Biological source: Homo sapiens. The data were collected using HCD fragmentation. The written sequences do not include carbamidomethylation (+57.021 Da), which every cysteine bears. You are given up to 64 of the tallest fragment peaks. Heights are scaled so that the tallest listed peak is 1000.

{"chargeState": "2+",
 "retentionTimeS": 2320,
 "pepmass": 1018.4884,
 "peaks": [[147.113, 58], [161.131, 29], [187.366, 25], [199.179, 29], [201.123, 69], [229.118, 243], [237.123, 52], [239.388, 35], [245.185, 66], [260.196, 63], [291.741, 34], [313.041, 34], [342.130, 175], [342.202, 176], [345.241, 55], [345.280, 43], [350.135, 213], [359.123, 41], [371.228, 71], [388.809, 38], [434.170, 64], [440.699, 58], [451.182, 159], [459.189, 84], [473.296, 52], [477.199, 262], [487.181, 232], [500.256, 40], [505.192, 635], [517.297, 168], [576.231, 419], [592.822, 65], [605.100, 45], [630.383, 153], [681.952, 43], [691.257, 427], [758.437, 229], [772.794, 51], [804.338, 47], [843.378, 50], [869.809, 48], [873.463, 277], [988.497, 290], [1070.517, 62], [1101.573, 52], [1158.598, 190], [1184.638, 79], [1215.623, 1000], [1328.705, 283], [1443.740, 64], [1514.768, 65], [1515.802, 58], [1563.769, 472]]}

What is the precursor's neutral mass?
2034.962 Da, where the mass equals 2 times (m/z − 1.00728).

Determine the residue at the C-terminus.
K, that is, lysine.

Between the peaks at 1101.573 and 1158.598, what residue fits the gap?
The gap amounts to 57.025; the matching residue is glycine (G) at residue mass 57.021.

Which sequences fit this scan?
QETYADIGGLDN[+0.9840]QIQEIK [good]

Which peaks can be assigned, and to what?
y1+ 147.113
int(DI-CO) 201.123
int(DI) 229.118
y2+ 260.196
b3-NH3+ 342.130
int(YAD) 350.135
y3-H2O+ 371.228
int(TYAD) 451.182
b4-NH3+ 505.192
y4+ 517.297
b5-NH3+ 576.231
y5+ 630.383
b6-NH3+ 691.257
y6+ 758.437
b7-NH3+ 804.338
y7+ 873.463
y8+ 988.497
y9+ 1101.573
y10+ 1158.598
y11+ 1215.623
y12+ 1328.705
y13+ 1443.740
y14+ 1514.768